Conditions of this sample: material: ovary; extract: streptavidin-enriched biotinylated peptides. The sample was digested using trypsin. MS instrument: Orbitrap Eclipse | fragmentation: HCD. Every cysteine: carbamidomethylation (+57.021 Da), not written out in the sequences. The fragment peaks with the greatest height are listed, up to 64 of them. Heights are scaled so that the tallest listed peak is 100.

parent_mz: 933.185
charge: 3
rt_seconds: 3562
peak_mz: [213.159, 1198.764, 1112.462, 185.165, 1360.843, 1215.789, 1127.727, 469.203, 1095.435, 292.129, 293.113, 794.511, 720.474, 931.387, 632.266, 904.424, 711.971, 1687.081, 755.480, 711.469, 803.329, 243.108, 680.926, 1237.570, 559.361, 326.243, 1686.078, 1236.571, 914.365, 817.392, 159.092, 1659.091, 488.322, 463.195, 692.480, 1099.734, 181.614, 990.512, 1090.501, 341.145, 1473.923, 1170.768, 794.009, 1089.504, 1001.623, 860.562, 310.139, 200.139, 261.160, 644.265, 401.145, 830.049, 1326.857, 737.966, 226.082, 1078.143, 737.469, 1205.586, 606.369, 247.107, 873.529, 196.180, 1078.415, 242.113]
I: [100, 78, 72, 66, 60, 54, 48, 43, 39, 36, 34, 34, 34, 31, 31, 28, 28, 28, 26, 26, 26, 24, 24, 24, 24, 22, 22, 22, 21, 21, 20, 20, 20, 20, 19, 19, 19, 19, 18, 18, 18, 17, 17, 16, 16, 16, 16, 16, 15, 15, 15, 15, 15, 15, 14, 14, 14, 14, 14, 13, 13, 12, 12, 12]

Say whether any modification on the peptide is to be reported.
Nope.

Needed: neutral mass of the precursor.
Multiplying (m/z − 1.00728) by 3 gives a neutral mass of 2796.533 Da.

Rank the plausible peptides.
{"VILPIRPAAPVAKLFVPENQYGNQY": 0.99}

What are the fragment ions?
213.16: b2 | 1198.76: b12 | 1112.46: y9 | 185.17: a2 | 1127.73: b11 | 469.20: internal PENQ | 1095.44: y9-NH3 | 292.13: y2-H2O | 293.11: y2-NH3 | 720.47: b14²⁺ | 632.27: internal PENQY | 711.97: b14-H2O²⁺ iso1 | 1687.08: b16 iso1 | 711.47: b14-H2O²⁺ | 326.24: b3 | 1686.08: b16 | 488.32: internal KLFV | 463.20: y4-H2O | 692.48: b6 | 1099.73: a11 | 341.15: internal PEN | 1170.77: a12 | 794.01: b15²⁺ | 860.56: b8 | 310.14: y2 | 644.27: y5 | 1326.86: b13 | 606.37: internal PIRPAA

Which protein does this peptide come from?
Chorion protein S19 (Cp19, P07186), residues 137 to 161.